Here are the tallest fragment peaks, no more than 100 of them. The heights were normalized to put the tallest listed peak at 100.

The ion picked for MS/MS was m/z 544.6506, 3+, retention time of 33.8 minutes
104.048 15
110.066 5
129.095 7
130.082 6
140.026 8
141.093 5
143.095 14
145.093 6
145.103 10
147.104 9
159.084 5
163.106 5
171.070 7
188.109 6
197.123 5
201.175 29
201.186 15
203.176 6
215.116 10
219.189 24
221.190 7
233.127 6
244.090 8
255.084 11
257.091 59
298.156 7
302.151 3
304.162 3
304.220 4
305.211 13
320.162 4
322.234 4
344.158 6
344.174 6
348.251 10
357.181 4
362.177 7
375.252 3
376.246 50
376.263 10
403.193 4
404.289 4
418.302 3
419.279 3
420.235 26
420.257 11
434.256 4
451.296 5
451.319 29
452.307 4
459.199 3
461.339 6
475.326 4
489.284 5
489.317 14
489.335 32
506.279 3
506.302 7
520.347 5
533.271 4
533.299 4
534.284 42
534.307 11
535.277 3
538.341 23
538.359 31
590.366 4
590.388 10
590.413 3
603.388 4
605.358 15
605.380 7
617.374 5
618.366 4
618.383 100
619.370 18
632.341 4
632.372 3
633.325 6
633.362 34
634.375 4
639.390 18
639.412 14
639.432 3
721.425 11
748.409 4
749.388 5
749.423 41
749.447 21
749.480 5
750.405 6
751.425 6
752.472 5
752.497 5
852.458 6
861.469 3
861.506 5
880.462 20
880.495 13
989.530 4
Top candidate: [iTRAQ8plex]-ALEMMLTSK[iTRAQ8plex] (prob. 99%)
Mods: an iTRAQ 8-plex tag on the N-terminus and an iTRAQ 8-plex tag on K9
Monoisotopic mass: 1630.9248 Da
Explained intensity: 33%
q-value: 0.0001
Residues whose order the peaks leave open: none
Fragment ions: intact tag at 305.21, a1 at 348.25, b1 at 376.25, y1 at 451.32, a2 at 461.34, b2 at 489.34, y2-H2O at 520.35, y2 at 538.34, a3 at 590.39, b3 at 618.38, y3 at 639.39, a4 at 721.43, b4 at 749.42, y4 at 752.47, b5 at 880.46

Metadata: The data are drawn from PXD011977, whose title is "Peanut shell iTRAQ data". Sample: Arachis hypogaea. Experimental condition: run type: fraction series; material: shell; extract: high-pH reversed-phase peptide fraction; itraq channels: mixed treatment conditions. Protease: trypsin. The experiment used TripleTOF 5600 as its mass spectrometer.